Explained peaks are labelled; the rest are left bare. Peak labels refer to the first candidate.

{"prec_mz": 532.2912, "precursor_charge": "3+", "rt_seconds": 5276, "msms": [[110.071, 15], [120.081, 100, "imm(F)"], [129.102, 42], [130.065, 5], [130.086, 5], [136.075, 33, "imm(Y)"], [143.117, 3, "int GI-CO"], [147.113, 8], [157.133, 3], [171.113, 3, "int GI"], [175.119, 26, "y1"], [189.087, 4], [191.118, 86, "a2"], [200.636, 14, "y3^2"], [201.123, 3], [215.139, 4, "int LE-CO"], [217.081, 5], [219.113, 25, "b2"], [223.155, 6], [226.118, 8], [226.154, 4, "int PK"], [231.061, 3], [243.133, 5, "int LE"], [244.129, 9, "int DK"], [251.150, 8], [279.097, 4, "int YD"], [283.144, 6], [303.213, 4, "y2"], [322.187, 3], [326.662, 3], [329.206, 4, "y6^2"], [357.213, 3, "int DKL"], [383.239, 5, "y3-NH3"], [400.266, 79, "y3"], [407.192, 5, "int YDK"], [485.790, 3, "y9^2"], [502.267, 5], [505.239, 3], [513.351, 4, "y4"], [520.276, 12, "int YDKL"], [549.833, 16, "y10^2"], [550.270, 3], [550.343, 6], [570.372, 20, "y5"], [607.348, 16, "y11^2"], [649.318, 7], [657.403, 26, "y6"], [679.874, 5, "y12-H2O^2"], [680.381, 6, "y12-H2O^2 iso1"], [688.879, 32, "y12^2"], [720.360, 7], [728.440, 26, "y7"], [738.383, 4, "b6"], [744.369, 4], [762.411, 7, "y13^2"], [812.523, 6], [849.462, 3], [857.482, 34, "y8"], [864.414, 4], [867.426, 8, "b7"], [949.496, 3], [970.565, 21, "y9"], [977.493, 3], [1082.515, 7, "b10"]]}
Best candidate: AFYDKLEASGIPKR, firm
Mods: none; Elemental formula: C73H115N19O21; Theoretical neutral mass: 1593.8515 Da; Precursor error: +0.2 ppm; Explained intensity: 78%; Bonds covered: 13 of 13; Source protein: Flavin-containing monooxygenase FMO GS-OX-like 2 (At1g12200, Q9FWW9); Position in protein: 371-384; Species: Arabidopsis thaliana; Observed mass: 1593.852 Da

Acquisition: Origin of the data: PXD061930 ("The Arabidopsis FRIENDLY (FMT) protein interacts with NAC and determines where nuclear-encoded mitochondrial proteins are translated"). The sample was prepared from Arabidopsis thaliana. Experimental condition: material: seedlings; time: 8 days growth, 6 h biotin labelling; medium: liquid medium; extract: streptavidin-purified biotinylated proteins, on-bead trypsin digest. Proteolytic enzyme: trypsin. For these measurements the instrument was Q Exactive Plus.